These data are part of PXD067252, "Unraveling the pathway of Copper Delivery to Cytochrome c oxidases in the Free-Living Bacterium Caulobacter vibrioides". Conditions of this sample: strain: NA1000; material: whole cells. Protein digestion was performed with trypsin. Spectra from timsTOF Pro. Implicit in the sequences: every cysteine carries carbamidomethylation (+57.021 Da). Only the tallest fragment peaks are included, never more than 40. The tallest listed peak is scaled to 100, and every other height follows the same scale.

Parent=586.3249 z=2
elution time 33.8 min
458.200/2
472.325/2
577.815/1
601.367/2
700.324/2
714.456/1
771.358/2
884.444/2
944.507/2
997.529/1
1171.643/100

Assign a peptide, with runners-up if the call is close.
ARDDLEAILR
Probability correct: 99%
Other contenders: none

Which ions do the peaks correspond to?
458.200 → b4
472.325 → y4
577.815 → precursor-NH3^2
601.367 → y5
700.324 → b6
714.456 → y6
771.358 → b7
884.444 → b8
944.507 → y8
997.529 → b9
1171.643 → precursor